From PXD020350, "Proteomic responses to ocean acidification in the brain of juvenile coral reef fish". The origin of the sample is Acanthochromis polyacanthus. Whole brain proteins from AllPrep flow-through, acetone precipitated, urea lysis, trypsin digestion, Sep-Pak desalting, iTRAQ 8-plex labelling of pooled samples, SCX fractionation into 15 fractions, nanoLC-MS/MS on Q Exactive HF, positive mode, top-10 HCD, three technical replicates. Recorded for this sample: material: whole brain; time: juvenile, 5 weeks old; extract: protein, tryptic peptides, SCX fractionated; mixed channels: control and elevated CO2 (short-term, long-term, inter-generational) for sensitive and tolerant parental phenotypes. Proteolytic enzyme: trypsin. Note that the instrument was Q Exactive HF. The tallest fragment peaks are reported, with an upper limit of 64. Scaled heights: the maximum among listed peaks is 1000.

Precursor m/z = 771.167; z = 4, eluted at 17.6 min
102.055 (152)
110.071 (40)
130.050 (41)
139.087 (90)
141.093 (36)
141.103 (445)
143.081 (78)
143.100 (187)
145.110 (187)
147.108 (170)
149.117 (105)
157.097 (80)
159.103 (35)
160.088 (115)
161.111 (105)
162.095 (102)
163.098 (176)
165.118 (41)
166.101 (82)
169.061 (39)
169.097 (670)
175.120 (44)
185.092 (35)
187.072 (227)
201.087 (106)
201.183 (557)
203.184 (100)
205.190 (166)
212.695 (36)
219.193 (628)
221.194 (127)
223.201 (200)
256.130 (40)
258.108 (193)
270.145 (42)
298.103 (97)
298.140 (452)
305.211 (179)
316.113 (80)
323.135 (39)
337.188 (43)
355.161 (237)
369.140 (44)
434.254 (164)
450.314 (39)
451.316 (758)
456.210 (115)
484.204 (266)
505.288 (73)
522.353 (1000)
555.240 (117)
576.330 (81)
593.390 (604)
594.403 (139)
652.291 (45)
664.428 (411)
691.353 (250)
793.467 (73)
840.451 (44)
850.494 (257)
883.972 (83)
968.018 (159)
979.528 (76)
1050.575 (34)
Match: [+304.2054]-EAADGEK[+304.2054]VEAASPAPAEGEAAAK[+304.2054] - 0.99
PTMs: an iTRAQ 8-plex tag on the N-terminus, an iTRAQ 8-plex tag on K7 and an iTRAQ 8-plex tag on K23
Calculated mass: 3080.6394 Da
Backbone bonds with an ion: 15 of 22
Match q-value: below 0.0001
From protein: Myristoylated alanine-rich C-kinase substrate (A0A3Q1FGA3)
Position in protein: 82-104
Taxon: Acanthochromis polyacanthus
Explained peaks: 451.316: y1, 522.353: y2, 593.390: y3, 664.428: y4, 793.467: y5, 850.494: y6, 979.528: y7, 1050.575: y8, 434.254: b1, 505.288: b2, 576.330: b3, 691.353: b4, 840.451: b11^2, 883.972: b12^2, 968.018: b14^2, 256.130: int ASP, 258.108: int AAD, 298.103: int EGE-18, 298.140: int PAE, 316.113: int EGE, 337.188: int PAPA, 355.161: int PAEG, 484.204: int PAEGE, 555.240: int PAEGEA, 102.055: imm. E, 305.211: tag ion